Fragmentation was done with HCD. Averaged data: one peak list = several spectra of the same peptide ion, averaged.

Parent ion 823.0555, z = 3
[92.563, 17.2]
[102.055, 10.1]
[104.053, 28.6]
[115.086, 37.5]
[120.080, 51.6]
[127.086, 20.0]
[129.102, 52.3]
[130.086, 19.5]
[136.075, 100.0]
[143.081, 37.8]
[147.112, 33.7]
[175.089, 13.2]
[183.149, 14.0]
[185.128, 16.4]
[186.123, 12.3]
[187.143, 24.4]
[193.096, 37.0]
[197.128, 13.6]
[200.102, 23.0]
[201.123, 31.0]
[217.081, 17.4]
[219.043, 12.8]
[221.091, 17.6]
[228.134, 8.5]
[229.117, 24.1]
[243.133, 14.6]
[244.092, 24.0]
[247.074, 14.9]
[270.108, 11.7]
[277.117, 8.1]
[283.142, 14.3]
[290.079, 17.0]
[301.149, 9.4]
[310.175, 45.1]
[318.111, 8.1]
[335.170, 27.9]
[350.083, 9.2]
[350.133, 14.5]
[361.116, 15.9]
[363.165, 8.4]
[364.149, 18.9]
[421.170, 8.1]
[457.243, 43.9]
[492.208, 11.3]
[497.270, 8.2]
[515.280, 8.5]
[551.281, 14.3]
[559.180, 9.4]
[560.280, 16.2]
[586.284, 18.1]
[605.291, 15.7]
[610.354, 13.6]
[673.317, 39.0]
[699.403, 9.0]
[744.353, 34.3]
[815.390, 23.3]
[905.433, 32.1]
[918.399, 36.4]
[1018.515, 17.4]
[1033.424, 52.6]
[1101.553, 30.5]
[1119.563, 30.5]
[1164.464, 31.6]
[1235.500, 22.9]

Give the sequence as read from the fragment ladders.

The precursor, m/z 823.0555 with charge state 3+, has neutral mass 2466.145 Da.

y series, read from the C-terminus, beginning at water plus a proton (19.018):
y1 147.112: +128.094 = K
y2 310.175: +163.063 = Y
y3 457.243: +147.068 = F
y4 586.284: +129.041 = E
y5 673.317: +87.033 = S
y6 744.353: +71.036 = A
y7 815.390: +71.037 = A
y8 918.399: +103.009 = C
y9 1033.424: +115.025 = D
y10 1164.464: +131.040 = M
y11 1235.500: +71.036 = A
Delta (MH+ - last y): 1231.65 = a gap, left open

b ions: N-terminus first, starting mass one proton (1.007):
b2 143.081: +142.074 = a gap consistent with A + A
b3 200.102: +57.021 = G
b4 363.165: +163.063 = Y
b5 492.208: +129.043 = E
b6 605.291: +113.083 = L/I
b ion 905.433: +300.142 = a gap that could be H + Y, or N + W
b ion 1018.515: +113.082 = L/I
b ion 1119.563: +101.048 = T

Given the precursor mass, the b ion at 1119.563 and the y ion at 1235.500 break bonds that are 113.10 apart: L/I

The steps fix <142.074>GYEL<300.142>LTLAMDCAASEFYK, where a mass stands for residues that they leave open. I and L are not distinguished.

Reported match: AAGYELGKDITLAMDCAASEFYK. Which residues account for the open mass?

Gap 142.074 -> AA (142.074)
Gap 300.142 -> GKD (300.143)
Its calculated mass is 2466.145 Da, and the precursor gives 2466.145.

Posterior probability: 99%
Interpreted peaks:
immonium E 102.055
immonium M 104.053
a2 115.086
immonium F 120.080
y1-18 129.102
y1-17 130.086
immonium Y 136.075
b2 143.081
y1 147.112
LA internal 185.128
GK internal 186.123
GY-28 internal 193.096
b3 200.102
DI-28 internal 201.123
SE internal 217.081
DC internal 219.043
GY internal 221.091
DI internal 229.117
EL internal 243.133
MD internal 247.074
EF internal 277.117
DCA internal 290.079
GKD internal 301.149
y2 310.175
AMD internal 318.111
a4 335.170
MDC internal 350.083
GYE internal 350.133
DCAA internal 361.116
b4 363.165
SEF internal 364.149
AGYE internal 421.170
y3 457.243
b5 492.208
b11-18^2 551.281
b11^2 560.280
y4 586.284
b6 605.291
y5 673.317
y6 744.353
y7 815.390
b9 905.433
y8 918.399
b10 1018.515
y9 1033.424
b11-18 1101.553
b11 1119.563
y10 1164.464
y11 1235.500